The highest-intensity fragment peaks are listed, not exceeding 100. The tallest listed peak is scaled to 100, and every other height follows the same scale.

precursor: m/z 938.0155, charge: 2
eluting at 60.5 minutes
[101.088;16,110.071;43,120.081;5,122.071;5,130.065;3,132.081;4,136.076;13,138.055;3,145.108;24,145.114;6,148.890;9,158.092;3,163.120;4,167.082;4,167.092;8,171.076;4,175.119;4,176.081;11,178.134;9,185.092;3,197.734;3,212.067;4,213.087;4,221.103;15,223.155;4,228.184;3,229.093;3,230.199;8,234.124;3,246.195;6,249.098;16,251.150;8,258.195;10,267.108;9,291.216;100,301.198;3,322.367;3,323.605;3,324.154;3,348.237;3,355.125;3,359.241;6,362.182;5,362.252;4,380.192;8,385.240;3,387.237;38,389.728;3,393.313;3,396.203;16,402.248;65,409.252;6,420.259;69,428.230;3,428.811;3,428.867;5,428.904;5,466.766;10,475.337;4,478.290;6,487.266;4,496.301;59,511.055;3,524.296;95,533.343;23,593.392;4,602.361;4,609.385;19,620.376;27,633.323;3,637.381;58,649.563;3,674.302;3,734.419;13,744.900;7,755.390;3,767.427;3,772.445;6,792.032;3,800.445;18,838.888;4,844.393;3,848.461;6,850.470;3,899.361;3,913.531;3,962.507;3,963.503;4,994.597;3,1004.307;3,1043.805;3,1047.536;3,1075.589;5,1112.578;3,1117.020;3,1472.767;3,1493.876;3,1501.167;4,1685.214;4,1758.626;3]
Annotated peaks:
ion	m/z
y1	291.22
y2	420.26
y3	533.34
y4	620.38
y5	734.42
y6	848.46
y7	962.51
y8	1075.59
y11++	744.90
b1	258.20
b2	387.24
b3	524.30
b4	637.38
b5	800.45
b6	913.53
y2-H2O	402.25
y4-H2O	602.36
a1	230.20
a2	359.24
a3	496.30
a4	609.39
a5	772.45
HL-CO internal	223.16
NN internal	229.09
EH-H2O internal	249.10
HL internal	251.15
EH internal	267.11
EHL-H2O internal	362.18
EHL internal	380.19
Imm-H	110.07
Imm-Y	136.08
tag ion	145.11
y7 isotope	963.50
Proposed sequence: (+144.10)-LEHLYLNNNSIEK(+144.10) (very high)
Modifications: an iTRAQ 4-plex tag on the N-terminus and an iTRAQ 4-plex tag on K13
Monoisotopic mass: 1874.0141 Da
Error: +1.2 ppm
From protein: Prolargin (PRELP, P51888)
Location: 313-325
Taxon: Homo sapiens
Precursor neutral mass: 1874.016 Da
Residues the ladder does not order: none

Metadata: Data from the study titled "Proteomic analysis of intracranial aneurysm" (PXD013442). This sample is of Homo sapiens origin. Conditions of this sample: material: brain vessel tissue; groups in itraq mix: control and three intracranial aneurysm subgroups (pooled). Protease used: trypsin. The fragmentation method was HCD, and the measurements were made on LTQ Orbitrap.